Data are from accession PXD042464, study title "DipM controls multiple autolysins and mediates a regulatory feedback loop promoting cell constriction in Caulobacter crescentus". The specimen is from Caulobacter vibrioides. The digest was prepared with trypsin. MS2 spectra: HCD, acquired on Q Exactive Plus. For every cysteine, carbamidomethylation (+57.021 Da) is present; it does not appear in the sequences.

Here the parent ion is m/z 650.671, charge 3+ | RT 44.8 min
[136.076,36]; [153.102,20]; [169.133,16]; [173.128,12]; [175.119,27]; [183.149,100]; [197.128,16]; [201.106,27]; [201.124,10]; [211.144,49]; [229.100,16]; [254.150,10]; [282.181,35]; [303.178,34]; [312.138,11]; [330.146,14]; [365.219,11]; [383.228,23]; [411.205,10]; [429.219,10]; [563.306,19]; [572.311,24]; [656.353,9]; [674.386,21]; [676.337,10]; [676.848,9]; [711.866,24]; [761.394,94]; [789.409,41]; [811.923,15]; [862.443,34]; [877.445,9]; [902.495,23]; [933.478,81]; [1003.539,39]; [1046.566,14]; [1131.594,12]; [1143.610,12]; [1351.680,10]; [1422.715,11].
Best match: VPMTVAGYQTLDEELKR, secure, 99%
Mods: none | Monoisotopic mass: 1948.9928 Da | Explained intensity: 52% | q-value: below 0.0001 | Organism: Caulobacter vibrioides | Observed mass: 1948.991 Da
Annotation: 175.12 -> y1+; 674.39 -> y5+; 789.41 -> y6+; 902.50 -> y7+; 1003.54 -> y8+; 1131.59 -> y9+; 1351.68 -> y11+; 676.34 -> y11++; 1422.72 -> y12+; 711.87 -> y12++; 761.39 -> y13++; 811.92 -> y14++; 877.45 -> y15++; 197.13 -> b2+; 429.22 -> b4+; 656.35 -> b7+; 411.21 -> b4-H2O+; 169.13 -> a2+; 173.13 -> int(TV-CO); 201.11 -> int(PM-CO); 201.12 -> int(TV); 229.10 -> int(PM); 312.14 -> int(PMT-H2O); 330.15 -> int(PMT); 136.08 -> immonium Y
Probably co-isolated: GVPIATPVFDGAR, charge 2, m/z 650.36; its peaks: 254.15 -> b3+; 303.18 -> y3+; 862.44 -> y8+; 933.48 -> y9+; 1046.57 -> y10+; 1143.61 -> y11+